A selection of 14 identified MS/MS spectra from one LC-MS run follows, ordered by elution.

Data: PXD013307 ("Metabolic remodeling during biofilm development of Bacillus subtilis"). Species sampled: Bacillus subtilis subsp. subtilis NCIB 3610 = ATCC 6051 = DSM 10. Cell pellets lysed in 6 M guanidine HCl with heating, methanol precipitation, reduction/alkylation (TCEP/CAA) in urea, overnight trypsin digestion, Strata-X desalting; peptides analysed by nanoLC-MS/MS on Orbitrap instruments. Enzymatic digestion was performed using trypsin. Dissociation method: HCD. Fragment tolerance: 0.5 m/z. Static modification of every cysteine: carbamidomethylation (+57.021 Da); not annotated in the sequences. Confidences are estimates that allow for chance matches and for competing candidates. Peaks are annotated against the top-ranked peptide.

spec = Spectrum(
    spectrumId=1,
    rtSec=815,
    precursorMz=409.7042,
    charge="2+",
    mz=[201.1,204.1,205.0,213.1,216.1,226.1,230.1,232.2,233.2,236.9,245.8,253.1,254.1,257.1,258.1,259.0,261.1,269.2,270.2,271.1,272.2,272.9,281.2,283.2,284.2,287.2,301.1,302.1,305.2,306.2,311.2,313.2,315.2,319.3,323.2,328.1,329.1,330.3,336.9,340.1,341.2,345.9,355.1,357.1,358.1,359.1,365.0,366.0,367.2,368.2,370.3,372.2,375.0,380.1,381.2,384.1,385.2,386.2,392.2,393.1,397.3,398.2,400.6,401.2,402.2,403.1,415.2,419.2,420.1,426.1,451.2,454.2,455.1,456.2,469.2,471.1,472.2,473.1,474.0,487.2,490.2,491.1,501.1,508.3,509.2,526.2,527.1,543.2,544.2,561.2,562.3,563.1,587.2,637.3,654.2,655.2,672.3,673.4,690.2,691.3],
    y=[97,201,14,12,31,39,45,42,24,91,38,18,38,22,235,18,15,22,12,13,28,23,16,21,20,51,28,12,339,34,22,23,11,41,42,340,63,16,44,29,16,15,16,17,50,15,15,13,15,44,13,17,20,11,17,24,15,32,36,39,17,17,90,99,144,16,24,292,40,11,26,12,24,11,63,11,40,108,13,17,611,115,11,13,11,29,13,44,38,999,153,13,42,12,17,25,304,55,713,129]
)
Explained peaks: 201.1 -> y4-H2O 2+, 204.1 -> y2, 230.1 -> a3, 258.1 -> b3, 287.2 -> y3-H2O, 305.2 -> y3, 311.2 -> b4-H2O, 329.1 -> b4, 400.6 -> precursor-H2O 2+, 402.2 -> y4-NH3, 403.1 -> y4-NH3 13C, 419.2 -> y4, 420.1 -> y4 13C, 472.2 -> y5-H2O, 473.1 -> y5-NH3, 474.0 -> y5-NH3 13C, 490.2 -> y5, 491.1 -> y5 13C, 543.2 -> y6-H2O, 561.2 -> y6, 562.3 -> y6 13C, 672.3 -> b8, 673.4 -> b8 13C, 690.2 -> y7, 691.3 -> y7 13C
Ranked matches:
1) GAEAANTGK | 0.99
Error: +1.0 ppm | Cleavages seen: 7 of 8 | Organism: Bacillus subtilis | Stretches of unproven order: G1-A2

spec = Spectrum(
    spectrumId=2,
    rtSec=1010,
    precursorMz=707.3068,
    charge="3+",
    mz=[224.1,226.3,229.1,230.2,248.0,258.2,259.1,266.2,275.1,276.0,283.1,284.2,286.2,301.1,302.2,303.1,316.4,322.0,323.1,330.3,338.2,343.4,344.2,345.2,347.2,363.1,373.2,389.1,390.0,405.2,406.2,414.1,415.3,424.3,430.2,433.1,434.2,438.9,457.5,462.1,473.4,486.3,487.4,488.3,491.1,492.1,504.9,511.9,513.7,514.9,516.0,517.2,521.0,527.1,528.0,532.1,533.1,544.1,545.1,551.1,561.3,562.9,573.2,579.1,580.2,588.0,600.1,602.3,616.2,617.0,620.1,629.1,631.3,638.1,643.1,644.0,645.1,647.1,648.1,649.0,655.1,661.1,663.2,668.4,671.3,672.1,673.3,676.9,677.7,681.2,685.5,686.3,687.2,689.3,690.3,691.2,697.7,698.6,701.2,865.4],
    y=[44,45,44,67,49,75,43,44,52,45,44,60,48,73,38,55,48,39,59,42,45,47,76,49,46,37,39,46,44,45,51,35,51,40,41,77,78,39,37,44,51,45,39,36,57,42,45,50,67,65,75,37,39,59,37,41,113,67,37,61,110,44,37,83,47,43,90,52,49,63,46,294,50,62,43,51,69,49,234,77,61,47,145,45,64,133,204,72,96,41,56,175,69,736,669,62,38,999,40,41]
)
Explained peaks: 301.1 -> b3, 405.2 -> y3, 533.1 -> y4, 544.1 -> b5, 672.1 -> b6
Ranked matches:
1) QGDNEQLNDADSGDQKEEK | 0.90
Error: +2.3 ppm | Cleavages seen: 5 of 18 | Organism: Bacillus subtilis | Stretches of unproven order: Q1-D3, N4-E5, L7-Q15, E17-K19

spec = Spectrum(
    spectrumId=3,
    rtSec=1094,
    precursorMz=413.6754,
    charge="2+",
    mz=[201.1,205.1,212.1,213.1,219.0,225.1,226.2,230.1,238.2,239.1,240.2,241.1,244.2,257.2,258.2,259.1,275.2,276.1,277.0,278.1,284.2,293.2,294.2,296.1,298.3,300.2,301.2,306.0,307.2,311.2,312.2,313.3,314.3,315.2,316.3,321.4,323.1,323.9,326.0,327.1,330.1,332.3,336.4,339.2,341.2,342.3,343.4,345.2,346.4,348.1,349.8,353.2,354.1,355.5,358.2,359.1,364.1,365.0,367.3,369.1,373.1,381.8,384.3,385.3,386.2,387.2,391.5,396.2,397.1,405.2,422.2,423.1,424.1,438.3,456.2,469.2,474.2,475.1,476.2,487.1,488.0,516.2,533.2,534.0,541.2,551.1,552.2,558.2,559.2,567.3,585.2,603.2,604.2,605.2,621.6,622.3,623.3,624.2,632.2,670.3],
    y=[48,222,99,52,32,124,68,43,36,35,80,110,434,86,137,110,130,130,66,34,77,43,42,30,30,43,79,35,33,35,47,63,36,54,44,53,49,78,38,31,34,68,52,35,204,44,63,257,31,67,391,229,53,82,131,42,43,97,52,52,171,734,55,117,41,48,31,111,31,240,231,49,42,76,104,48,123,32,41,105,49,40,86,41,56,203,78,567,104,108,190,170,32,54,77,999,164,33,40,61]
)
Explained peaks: 205.1 -> b2, 258.2 -> y2-NH3 or b3-H2O, 275.2 -> y2, 276.1 -> b3, 385.3 -> y6 2+, 387.2 -> b4-H2O, 422.2 -> y3, 423.1 -> y3 13C, 533.2 -> y4-H2O, 534.0 -> y4-H2O 13C, 551.1 -> y4, 622.3 -> y5, 623.3 -> y5 13C
Ranked matches:
1) GM[Oxidation]AEM[Oxidation]QK | 0.98
Error: +0.2 ppm | Cleavages seen: 5 of 6 | Organism: Bacillus subtilis | Stretches of unproven order: Q6-K7

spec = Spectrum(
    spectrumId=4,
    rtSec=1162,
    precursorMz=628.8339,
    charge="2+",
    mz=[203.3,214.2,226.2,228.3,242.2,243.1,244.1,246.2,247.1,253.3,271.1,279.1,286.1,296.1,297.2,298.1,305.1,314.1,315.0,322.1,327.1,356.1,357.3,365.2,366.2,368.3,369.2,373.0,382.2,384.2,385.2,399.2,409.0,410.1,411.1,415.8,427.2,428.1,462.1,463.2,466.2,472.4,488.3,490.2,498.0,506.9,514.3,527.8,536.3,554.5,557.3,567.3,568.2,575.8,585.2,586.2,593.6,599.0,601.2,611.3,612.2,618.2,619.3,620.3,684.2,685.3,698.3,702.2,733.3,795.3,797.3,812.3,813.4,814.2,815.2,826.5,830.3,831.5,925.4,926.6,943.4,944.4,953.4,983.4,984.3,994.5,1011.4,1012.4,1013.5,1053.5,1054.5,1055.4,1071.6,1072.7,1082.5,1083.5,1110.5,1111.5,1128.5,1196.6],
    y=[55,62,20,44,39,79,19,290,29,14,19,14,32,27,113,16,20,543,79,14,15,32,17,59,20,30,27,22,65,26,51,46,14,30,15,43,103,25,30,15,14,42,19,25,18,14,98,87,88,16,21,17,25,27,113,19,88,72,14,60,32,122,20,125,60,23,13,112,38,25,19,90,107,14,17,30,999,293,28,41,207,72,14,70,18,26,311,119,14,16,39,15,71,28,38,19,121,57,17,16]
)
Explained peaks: 246.2 -> y2, 286.1 -> a3, 296.1 -> b3-H2O, 297.2 -> b3-NH3, 314.1 -> b3, 399.2 -> a4, 410.1 -> b4-NH3, 415.8 -> y7 2+, 427.2 -> b4, 428.1 -> b4 13C, 462.1 -> y4, 536.3 -> y9 2+, 593.6 -> y10 2+, 611.3 -> a6, 618.2 -> y5, 619.3 -> y5 13C, 733.3 -> y6, 795.3 -> b7, 812.3 -> y7-H2O, 813.4 -> y7-NH3, 814.2 -> y7-NH3 13C, 830.3 -> y7, 831.5 -> y7 13C, 925.4 -> y8-H2O, 943.4 -> y8, 944.4 -> y8 13C, 983.4 -> a9, 994.5 -> b9-NH3, 1011.4 -> b9, 1012.4 -> b9 13C, 1054.5 -> y9-NH3, 1055.4 -> y9-NH3 13C, 1071.6 -> y9, 1072.7 -> y9 13C, 1082.5 -> a10, 1110.5 -> b10, 1111.5 -> b10 13C
Ranked matches:
1) ANQLPDRSEVK | 0.99
Error: +0.9 ppm | Cleavages seen: 9 of 10 | Organism: Bacillus subtilis | Stretches of unproven order: S8-E9

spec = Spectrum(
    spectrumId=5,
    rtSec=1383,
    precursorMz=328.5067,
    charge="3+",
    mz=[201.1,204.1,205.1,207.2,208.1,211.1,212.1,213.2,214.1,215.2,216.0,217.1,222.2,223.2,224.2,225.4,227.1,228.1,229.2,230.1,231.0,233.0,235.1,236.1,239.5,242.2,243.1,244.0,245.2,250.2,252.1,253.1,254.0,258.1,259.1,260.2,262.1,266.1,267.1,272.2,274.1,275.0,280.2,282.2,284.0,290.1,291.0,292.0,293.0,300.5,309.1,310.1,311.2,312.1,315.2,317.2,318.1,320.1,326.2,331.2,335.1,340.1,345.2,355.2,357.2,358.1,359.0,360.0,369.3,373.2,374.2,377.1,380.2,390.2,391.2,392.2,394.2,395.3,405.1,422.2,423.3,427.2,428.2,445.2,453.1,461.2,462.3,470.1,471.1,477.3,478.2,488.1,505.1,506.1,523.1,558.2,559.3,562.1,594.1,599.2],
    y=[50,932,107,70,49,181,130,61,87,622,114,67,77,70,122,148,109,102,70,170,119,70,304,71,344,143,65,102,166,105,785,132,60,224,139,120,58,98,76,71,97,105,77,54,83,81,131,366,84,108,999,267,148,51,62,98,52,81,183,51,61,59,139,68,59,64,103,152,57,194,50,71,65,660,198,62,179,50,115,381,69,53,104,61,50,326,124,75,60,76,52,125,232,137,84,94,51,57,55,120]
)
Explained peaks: 204.1 -> y2, 235.1 -> b2-NH3, 252.1 -> b2, 309.1 -> b3, 373.2 -> y3-NH3, 374.2 -> y3-NH3 13C, 390.2 -> y3, 391.2 -> y3 13C, 422.2 -> b4, 423.3 -> b4 13C, 461.2 -> y4, 462.3 -> y4 13C
Ranked matches:
1) NHGITAWGK | 0.99
Error: -0.2 ppm | Cleavages seen: 6 of 8 | Organism: Bacillus subtilis | Stretches of unproven order: N1-H2, G8-K9

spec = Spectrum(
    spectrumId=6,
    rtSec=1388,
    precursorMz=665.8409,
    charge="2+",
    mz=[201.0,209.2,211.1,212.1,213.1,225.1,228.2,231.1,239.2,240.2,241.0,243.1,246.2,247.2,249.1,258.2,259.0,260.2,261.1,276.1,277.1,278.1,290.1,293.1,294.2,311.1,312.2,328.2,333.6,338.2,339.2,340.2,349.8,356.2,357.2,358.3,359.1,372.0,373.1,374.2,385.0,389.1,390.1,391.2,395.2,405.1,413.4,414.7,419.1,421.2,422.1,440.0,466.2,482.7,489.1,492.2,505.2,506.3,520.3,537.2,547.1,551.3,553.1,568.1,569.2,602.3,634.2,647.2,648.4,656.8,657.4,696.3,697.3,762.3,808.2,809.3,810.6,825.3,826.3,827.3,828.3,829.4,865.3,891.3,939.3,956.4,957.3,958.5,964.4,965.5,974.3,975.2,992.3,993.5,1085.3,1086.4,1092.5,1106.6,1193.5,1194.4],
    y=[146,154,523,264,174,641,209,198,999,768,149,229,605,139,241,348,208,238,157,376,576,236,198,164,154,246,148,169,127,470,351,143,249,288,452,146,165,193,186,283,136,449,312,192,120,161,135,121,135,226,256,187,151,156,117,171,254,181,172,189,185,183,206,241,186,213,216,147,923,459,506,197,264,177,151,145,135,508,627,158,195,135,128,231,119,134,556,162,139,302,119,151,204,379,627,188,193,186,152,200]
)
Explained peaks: 225.1 -> b2, 228.2 -> y2-H2O, 246.2 -> y2, 338.2 -> b3, 356.2 -> y3-H2O, 374.2 -> y3, 466.2 -> b4, 647.2 -> b6-H2O, 656.8 -> precursor-H2O 2+, 828.3 -> b7, 865.3 -> y7, 939.3 -> b8-H2O, 957.3 -> b8, 958.5 -> b8 13C, 993.5 -> y8, 1085.3 -> b9, 1086.4 -> b9 13C, 1106.6 -> y9, 1193.5 -> y10
Ranked matches:
1) HSLQQAYEQVK | 0.99
Error: -0.4 ppm | Cleavages seen: 7 of 10 | Organism: Bacillus subtilis | Stretches of unproven order: Q5-Y7, V10-K11

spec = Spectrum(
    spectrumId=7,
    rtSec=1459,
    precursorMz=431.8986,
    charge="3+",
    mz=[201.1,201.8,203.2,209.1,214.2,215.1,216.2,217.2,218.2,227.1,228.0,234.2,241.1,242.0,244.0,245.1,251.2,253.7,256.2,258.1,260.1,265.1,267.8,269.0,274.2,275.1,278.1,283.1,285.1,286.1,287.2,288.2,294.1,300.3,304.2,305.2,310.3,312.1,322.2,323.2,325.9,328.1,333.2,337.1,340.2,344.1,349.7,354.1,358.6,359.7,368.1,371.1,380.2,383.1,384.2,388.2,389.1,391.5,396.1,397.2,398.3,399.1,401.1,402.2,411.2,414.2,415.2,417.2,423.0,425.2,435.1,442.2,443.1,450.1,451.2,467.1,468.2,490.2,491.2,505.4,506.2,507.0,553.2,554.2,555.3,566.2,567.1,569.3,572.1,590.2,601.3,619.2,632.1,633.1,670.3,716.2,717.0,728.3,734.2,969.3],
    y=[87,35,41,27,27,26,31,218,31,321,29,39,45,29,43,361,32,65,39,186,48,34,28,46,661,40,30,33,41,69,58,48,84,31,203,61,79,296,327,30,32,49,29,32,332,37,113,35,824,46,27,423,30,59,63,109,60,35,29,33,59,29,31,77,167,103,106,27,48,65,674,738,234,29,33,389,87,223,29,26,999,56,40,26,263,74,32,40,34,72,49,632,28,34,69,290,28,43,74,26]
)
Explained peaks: 285.1 -> b3, 304.2 -> y2, 398.3 -> b4, 414.2 -> b8 2+, 467.1 -> y3, 468.2 -> y3 13C, 619.2 -> y10 2+
Ranked matches:
1) GVKIESNVYER | 0.99
Error: +1.2 ppm | Cleavages seen: 5 of 10 | Organism: Bacillus subtilis | Stretches of unproven order: V2-K3, E5-V8, E10-R11

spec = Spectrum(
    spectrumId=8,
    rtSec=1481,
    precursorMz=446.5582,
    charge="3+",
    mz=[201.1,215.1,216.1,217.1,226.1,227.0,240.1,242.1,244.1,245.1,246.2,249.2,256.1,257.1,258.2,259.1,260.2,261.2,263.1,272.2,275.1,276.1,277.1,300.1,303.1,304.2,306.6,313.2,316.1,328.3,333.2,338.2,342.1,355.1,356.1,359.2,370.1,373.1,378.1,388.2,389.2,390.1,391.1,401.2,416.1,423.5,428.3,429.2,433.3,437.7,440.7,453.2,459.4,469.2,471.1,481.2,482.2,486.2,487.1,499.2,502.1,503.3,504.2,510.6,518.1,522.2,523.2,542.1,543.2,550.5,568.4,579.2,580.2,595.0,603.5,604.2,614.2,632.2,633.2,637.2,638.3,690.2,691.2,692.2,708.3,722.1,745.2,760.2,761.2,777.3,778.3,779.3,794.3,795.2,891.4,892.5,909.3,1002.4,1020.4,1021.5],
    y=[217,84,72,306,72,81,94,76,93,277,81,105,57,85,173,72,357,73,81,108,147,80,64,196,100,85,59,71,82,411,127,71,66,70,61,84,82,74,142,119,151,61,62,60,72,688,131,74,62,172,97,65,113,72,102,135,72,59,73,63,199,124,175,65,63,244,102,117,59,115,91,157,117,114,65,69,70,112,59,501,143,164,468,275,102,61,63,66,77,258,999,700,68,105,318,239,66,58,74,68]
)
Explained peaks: 260.2 -> y2, 272.2 -> a3 or b5 2+, 300.1 -> b3, 423.5 -> y3, 440.7 -> precursor-H2O 3+, 522.2 -> y4, 523.2 -> y4 13C, 637.2 -> y5, 638.3 -> y5 13C, 708.3 -> y6, 795.2 -> y7, 909.3 -> y8
Ranked matches:
1) LADENSADVYLK | 0.99
Error: +1.3 ppm | Cleavages seen: 8 of 11 | Organism: Bacillus subtilis | Stretches of unproven order: L1-D3, L11-K12

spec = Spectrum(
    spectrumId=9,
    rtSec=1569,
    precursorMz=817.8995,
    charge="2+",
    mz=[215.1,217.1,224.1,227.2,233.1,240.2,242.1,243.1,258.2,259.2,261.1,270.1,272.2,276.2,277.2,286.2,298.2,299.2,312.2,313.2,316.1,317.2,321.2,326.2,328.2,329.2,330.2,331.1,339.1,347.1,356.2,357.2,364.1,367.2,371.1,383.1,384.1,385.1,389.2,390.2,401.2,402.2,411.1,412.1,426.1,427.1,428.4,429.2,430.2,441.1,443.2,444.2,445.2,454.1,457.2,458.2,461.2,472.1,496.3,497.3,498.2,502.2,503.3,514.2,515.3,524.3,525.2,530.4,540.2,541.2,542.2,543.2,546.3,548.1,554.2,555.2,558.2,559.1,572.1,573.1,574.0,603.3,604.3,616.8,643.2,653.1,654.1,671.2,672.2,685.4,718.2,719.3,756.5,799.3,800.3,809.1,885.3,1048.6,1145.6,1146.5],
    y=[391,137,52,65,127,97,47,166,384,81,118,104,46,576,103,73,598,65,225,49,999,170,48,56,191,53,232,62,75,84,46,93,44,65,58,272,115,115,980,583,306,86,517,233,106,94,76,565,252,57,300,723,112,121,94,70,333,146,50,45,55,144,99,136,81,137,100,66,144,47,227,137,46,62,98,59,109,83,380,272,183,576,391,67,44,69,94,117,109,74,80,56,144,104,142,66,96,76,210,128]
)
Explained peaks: 270.1 -> b3-H2O, 276.2 -> y2, 330.2 -> y3-NH3, 347.1 -> y3, 385.1 -> b4-H2O, 426.1 -> y4-H2O, 443.2 -> y8 2+, 444.2 -> y4, 445.2 -> y4 13C, 472.1 -> b5-H2O, 554.2 -> y5-H2O, 572.1 -> y5, 616.8 -> y11 2+, 685.4 -> y6, 756.5 -> y7, 885.3 -> y8, 1048.6 -> y9, 1145.6 -> y10, 1146.5 -> y10 13C
Ranked matches:
1) EGTDSPYEAIKPAEK | 0.99
Error: +0.6 ppm | Cleavages seen: 10 of 14 | Stretches of unproven order: E1-D4, E14-K15

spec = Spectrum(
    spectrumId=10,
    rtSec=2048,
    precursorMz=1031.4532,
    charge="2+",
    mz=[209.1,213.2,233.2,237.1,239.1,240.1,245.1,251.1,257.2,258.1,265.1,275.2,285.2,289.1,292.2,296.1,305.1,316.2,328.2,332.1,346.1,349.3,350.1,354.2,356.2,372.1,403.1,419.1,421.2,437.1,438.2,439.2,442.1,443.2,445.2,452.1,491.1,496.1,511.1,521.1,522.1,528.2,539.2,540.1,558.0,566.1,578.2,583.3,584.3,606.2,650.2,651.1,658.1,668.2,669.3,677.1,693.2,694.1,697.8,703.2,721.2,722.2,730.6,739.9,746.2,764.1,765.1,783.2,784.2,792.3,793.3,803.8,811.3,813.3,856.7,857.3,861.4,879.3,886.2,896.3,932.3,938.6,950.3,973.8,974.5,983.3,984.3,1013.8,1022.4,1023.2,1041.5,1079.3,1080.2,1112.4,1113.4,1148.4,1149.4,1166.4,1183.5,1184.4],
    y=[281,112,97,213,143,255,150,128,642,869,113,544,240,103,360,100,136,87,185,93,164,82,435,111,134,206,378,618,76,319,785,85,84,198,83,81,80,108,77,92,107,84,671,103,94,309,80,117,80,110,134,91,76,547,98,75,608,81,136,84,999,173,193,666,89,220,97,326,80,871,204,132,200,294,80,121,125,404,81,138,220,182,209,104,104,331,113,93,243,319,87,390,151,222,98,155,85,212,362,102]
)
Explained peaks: 275.2 -> y2, 350.1 -> b3, 419.1 -> b4-H2O, 421.2 -> y3-NH3, 437.1 -> b4, 438.2 -> y3, 439.2 -> y3 13C, 522.1 -> y4-NH3, 539.2 -> y4, 540.1 -> y4 13C, 566.1 -> b5-H2O, 650.2 -> y5-H2O, 668.2 -> y5, 669.3 -> y5 13C, 693.2 -> a6, 703.2 -> b6-H2O, 721.2 -> b6, 722.2 -> b6 13C, 739.9 -> y13 2+, 783.2 -> y6, 784.2 -> y6 13C, 792.3 -> b7, 793.3 -> b7 13C, 813.3 -> y14 2+ or b15 2+, 856.7 -> y15 2+, 861.4 -> b8-H2O, 879.3 -> b8, 896.3 -> y7, 932.3 -> b9-H2O, 938.6 -> y16 2+, 950.3 -> b9, 983.3 -> y8, 984.3 -> y8 13C, 1022.4 -> precursor-H2O 2+, 1023.2 -> precursor-NH3 2+, 1079.3 -> b10, 1080.2 -> b10 13C, 1112.4 -> y9, 1113.4 -> y9 13C, 1148.4 -> b11-H2O, 1149.4 -> b11-H2O 13C, 1166.4 -> b11, 1183.5 -> y10, 1184.4 -> y10 13C
Ranked matches:
1) DAYSFHASAESLDETYQK | 0.99
Error: -2.2 ppm | Cleavages seen: 15 of 17 | Organism: Bacillus subtilis | Stretches of unproven order: D1-A2, Q17-K18

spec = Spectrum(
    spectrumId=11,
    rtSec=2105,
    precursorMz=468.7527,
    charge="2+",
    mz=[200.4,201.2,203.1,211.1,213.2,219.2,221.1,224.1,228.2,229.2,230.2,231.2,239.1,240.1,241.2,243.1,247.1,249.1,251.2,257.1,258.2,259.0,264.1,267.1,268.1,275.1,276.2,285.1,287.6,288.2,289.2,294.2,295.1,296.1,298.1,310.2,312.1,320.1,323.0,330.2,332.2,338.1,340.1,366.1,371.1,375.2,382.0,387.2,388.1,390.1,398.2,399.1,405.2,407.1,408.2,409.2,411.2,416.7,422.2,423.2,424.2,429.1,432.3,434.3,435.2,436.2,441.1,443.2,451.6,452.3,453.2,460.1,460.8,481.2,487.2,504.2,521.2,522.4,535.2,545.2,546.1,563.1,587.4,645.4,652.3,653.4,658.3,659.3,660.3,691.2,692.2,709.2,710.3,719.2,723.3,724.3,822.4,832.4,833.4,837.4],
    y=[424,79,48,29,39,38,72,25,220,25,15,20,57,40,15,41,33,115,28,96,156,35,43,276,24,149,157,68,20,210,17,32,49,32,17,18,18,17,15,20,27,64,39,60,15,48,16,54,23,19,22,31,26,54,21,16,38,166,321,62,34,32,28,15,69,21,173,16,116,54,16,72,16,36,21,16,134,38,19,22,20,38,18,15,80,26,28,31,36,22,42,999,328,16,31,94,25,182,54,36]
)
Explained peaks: 211.1 -> b2-NH3, 228.2 -> b2, 257.1 -> a3 or y2-H2O, 258.2 -> y2-NH3, 267.1 -> b3-H2O, 275.1 -> y2, 285.1 -> b3, 398.2 -> b4-H2O, 399.1 -> b4-NH3, 405.2 -> y3-NH3, 422.2 -> y3, 423.2 -> y3 13C, 521.2 -> y4, 522.4 -> y4 13C, 652.3 -> y5, 653.4 -> y5 13C, 709.2 -> y6, 710.3 -> y6 13C, 822.4 -> y7
Ranked matches:
1) NIGMVFQK | 0.99
Error: +1.0 ppm | Cleavages seen: 6 of 7 | Organism: Bacillus subtilis | Stretches of unproven order: Q7-K8

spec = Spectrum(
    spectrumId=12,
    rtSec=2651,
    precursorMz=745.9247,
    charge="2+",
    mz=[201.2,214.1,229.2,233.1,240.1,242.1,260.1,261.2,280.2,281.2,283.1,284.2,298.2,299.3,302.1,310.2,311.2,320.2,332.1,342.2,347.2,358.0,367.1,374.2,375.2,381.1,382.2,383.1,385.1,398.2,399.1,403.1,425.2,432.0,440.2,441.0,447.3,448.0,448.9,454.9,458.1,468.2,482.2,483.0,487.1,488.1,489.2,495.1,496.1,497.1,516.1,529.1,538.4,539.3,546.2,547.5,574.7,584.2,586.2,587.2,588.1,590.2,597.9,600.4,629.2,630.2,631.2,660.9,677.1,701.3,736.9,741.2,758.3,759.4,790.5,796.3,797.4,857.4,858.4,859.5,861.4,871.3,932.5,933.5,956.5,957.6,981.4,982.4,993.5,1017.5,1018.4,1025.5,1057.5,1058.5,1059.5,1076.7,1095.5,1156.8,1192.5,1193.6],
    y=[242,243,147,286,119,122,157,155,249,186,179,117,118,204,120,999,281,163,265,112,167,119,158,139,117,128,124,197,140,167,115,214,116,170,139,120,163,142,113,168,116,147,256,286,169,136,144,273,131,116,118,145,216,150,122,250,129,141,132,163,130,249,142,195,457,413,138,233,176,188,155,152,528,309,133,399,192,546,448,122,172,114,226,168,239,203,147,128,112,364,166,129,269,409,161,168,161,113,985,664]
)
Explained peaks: 260.1 -> y2, 299.3 -> b3, 347.2 -> y3, 590.2 -> y5, 677.1 -> y6, 701.3 -> b7, 736.9 -> precursor-H2O 2+, 790.5 -> y7, 861.4 -> y8, 932.5 -> y9, 933.5 -> y9 13C, 1095.5 -> y10, 1192.5 -> y11, 1193.6 -> y11 13C
Ranked matches:
1) GLKPYAALSGWSIK | 0.99
Error: +3.7 ppm | Cleavages seen: 9 of 13 | Organism: Bacillus subtilis | Stretches of unproven order: G1-K3, G10-W11, I13-K14

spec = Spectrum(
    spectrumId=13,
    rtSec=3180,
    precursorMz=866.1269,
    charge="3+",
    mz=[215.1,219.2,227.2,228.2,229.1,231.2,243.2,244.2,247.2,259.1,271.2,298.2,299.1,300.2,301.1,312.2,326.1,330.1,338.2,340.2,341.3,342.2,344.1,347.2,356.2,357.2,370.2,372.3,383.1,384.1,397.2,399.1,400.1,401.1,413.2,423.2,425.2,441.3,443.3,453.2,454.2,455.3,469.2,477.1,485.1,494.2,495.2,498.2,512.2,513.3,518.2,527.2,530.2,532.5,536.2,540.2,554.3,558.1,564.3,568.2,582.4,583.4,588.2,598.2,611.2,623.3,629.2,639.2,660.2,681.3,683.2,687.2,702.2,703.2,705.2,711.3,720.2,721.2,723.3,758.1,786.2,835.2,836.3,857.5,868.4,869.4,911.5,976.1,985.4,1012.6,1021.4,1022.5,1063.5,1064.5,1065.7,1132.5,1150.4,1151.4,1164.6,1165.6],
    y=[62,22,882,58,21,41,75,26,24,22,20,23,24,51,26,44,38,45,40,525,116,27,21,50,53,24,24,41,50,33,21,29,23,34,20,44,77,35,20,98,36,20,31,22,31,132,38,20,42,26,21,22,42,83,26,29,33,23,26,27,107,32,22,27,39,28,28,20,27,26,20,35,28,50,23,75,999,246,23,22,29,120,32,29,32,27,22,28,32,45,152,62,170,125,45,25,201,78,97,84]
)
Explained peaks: 300.2 -> b3, 401.1 -> b4, 530.2 -> b5, 532.5 -> y10 2+, 568.2 -> y5, 582.4 -> b12 2+, 629.2 -> b6, 1063.5 -> y10, 1064.5 -> y10 13C, 1164.6 -> y11, 1165.6 -> y11 13C
Ranked matches:
1) GELTEVFGTGTAAVVTPVGELNIHGK | 0.90
Error: +1.7 ppm | Cleavages seen: 8 of 25 | Organism: Bacillus subtilis | Stretches of unproven order: G1-L3, F7-A12, A13-V15, P17-L21, N22-K26

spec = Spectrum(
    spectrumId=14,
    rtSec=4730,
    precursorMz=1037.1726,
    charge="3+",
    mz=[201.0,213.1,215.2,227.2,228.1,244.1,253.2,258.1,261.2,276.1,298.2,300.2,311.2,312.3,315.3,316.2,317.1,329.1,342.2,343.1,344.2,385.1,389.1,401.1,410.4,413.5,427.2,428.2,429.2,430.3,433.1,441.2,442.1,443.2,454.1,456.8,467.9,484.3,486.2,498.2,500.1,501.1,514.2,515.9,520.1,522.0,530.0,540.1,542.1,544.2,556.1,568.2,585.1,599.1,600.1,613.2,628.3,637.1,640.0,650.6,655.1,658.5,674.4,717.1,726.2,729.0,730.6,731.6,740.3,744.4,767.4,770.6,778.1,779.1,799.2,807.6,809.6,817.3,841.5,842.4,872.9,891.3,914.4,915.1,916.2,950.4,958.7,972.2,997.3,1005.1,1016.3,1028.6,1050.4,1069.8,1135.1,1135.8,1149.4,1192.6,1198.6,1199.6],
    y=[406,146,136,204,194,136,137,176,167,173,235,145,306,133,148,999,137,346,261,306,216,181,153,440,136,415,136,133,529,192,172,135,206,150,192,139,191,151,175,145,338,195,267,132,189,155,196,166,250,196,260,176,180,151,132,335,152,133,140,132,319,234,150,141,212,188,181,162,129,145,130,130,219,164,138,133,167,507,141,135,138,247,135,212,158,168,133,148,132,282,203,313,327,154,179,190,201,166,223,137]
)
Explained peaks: 201.0 -> b2, 316.2 -> b3, 329.1 -> y6 2+, 429.2 -> b4, 430.3 -> b4 13C, 520.1 -> y5, 613.2 -> b6, 817.3 -> y7, 841.5 -> b8, 1005.1 -> y18 2+, 1069.8 -> y19 2+, 1135.1 -> y20 2+, 1192.6 -> y21 2+
Ranked matches:
1) AEDILALDMEGISLVADYFLICHGNSDK | 0.99
Error: +5.7 ppm | Cleavages seen: 11 of 27 | Organism: Bacillus subtilis | Stretches of unproven order: A1-E2, L5-A6, G11-I21, G24-K28